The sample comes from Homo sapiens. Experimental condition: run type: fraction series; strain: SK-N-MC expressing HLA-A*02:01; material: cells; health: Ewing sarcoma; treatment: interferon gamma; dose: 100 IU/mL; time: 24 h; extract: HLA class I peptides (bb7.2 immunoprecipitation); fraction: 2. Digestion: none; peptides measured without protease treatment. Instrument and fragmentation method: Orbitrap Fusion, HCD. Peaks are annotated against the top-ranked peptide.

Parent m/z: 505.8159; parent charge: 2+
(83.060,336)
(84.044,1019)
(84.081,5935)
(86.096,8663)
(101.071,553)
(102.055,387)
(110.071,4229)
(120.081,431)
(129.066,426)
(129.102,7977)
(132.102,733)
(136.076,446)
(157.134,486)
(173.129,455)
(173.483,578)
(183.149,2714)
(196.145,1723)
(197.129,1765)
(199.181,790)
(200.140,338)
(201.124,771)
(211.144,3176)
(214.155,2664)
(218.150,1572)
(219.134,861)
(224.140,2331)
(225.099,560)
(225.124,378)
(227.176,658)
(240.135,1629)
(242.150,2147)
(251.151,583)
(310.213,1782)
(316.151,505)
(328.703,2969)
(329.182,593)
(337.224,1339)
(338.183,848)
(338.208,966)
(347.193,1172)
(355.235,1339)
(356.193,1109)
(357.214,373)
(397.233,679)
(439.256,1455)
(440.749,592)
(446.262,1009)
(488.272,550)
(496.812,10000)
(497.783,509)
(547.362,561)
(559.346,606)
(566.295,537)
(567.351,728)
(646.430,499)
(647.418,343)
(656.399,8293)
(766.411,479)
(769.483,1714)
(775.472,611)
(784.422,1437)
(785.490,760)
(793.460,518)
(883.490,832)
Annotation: y(2) (218.150), y(3) (347.193), y(4) (446.262), y(5) (559.346), y(6) (656.399), y(6)++ (328.703), y(7) (769.483), b(2) (242.150), b(3) (355.235), y(2)-H2O (200.140), y(2)-NH3 (201.124), y(3)-H2O (329.182), b(2)-H2O (224.140), b(2)-NH3 (225.124), b(3)-H2O (337.224), b(3)-NH3 (338.208), b(5)-H2O (547.362), b(6)-H2O (646.430), b(6)-NH3 (647.418), b(7)-H2O (775.472), a(1) (101.071), a(2) (214.155), precursor-H2O++ (496.812), int. IP-CO (183.149), int. LI-CO (199.181), int. IP (211.144), int. LI (227.176), int. PLV (310.213), int. VEK (357.214), int. PLVE (439.256), int. PLVEK (567.351), immonium E-H2O (84.044), immonium K-NH3 (84.081), immonium L/I (86.096), immonium E (102.055)
Best hit: QLIPLVEKA, probability 0.99
Chemical formula: C47H83N11O13
Calculated mass: 1009.6172 Da
Intensity explained: 68%
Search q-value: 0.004
Source protein: Ubiquitin carboxyl-terminal hydrolase isozyme L5 (UCHL5, Q9Y5K5)
Taxon: Homo sapiens
Looks chimeric with: KVSDILHSI (2+, m/z 506.30): y(1) (132.102), y(2) (219.134), y(3) (356.193), y(7) (784.422), b(7) (793.460), y(8) (883.490)